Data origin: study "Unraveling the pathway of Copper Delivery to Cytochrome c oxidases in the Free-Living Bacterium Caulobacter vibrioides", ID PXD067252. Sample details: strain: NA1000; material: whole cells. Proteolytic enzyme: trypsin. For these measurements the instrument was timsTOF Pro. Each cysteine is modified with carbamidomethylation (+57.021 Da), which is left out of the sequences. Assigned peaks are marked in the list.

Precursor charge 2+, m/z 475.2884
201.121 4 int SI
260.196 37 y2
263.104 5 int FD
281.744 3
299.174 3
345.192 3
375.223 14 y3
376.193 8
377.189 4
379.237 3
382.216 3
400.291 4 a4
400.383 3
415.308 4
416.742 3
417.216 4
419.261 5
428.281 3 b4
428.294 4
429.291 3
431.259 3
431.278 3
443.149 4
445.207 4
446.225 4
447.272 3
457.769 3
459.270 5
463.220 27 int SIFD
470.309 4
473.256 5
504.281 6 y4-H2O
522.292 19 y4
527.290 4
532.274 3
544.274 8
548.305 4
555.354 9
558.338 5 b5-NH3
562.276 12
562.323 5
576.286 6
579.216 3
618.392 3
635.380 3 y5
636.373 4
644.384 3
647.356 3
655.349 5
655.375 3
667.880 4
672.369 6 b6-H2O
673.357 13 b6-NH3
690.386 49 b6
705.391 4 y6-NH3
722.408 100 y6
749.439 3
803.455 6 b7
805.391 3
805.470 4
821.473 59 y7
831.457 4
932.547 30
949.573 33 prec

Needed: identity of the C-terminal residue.
It is lysine (K).

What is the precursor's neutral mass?
It is 948.562 Da, since (m/z − 1.00728) × 2 gives that value.

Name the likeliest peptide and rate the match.
KVSIFDLK
ID confidence: 99%

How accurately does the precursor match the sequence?
theoretical_mz=475.2895; error=-2.3 ppm.